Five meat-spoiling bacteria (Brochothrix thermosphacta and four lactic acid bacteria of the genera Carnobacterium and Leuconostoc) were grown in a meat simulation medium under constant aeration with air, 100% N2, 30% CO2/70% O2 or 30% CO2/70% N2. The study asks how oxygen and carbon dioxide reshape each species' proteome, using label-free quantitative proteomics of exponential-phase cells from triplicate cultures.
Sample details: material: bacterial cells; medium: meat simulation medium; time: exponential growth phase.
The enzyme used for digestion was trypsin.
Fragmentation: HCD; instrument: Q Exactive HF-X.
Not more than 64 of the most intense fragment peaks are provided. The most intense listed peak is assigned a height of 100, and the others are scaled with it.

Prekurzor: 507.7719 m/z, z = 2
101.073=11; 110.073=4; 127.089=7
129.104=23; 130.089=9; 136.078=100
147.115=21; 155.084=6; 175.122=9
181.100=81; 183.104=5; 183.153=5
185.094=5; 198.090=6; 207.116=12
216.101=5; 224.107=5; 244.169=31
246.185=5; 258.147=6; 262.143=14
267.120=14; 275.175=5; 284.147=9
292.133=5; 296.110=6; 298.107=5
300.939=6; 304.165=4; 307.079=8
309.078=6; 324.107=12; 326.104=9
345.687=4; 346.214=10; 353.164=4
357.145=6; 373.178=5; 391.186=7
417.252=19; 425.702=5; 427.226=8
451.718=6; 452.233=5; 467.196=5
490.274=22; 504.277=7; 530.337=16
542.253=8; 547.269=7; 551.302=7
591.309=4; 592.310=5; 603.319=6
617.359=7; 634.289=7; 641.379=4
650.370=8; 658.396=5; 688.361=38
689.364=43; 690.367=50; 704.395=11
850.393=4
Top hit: (pyro)-QSASQIAAQK
Estimated probability: 90%
Calculated monoisotopic mass: 1013.5142 Da
Matched intensity: 17%
Backbone bonds with an ion: 6 of 9
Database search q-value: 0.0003
Protein: Translation initiation factor IF-2 (infB, A0A1D2K5S3)
Position in protein: 174-183
Organism: Brochothrix thermosphacta
Order not fixed by the main ion series: Q1-S4
Annotated peaks:
y(1) 147.115
y(2) 275.175
y(3) 346.214
y(4) 417.252
y(5) 530.337
y(6) 658.396
b(4) 357.145
y(1)-18 129.104
y(1)-17 130.089
y(2)-17 258.147
b(5)-18 467.196
Imm-Q 101.073
Another precursor seems to contribute: YC(cam)PSIEDK (2+), giving y(2) 262.143, b(2) 324.107, y(3) 391.186, y(4) 504.277, y(5) 591.309, y(6) 688.361